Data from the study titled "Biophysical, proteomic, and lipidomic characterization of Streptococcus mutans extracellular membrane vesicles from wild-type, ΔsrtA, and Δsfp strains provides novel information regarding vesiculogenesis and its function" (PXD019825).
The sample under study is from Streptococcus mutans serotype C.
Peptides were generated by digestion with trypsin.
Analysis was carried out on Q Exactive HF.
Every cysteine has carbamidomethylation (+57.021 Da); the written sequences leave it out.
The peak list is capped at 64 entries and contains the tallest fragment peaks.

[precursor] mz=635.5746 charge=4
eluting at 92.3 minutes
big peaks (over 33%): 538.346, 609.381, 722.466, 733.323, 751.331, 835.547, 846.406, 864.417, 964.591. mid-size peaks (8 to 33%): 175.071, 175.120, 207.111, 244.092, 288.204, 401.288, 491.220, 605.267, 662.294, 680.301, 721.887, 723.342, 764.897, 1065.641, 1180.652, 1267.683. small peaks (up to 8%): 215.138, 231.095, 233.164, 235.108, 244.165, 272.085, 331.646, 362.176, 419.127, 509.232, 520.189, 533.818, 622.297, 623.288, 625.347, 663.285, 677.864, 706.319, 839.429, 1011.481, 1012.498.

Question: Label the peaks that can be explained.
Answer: 175.120 -> y1 +R, 288.204 -> y2 +I, 401.288 -> y3 +L, 538.346 -> y4 +H, 609.381 -> y5 +A, 722.466 -> y6 +L, 835.547 -> y7 +I, 964.591 -> y8 +E, 1065.641 -> y9 +T, 1180.652 -> y10 +D, 1267.683 -> y11 +S, 677.864 -> y12++ +S, 764.897 -> y14++ +SS, 509.232 -> b4, 623.288 -> b5 +N, 680.301 -> b6 +G, 751.331 -> b7 +A, 864.417 -> b8 +I, 1011.481 -> b9 +F, 625.347 -> y11-H2O++, 491.220 -> b4-H2O, 605.267 -> b5-H2O, 662.294 -> b6-H2O, 663.285 -> b6-NH3, 331.646 -> b6-H2O++, 733.323 -> b7-H2O, 846.406 -> b8-H2O, 215.138 -> a2, 723.342 -> a7, 175.071 -> int(SS), 207.111 -> int(FS-CO), 231.095 -> int(TE), 235.108 -> int(FS)

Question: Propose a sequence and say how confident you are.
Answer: ELEHNGAIFSSSSDTEILAHLIR - 99%

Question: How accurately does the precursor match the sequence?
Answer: m/z calculated: 635.5751. Resulting error: -0.8 ppm.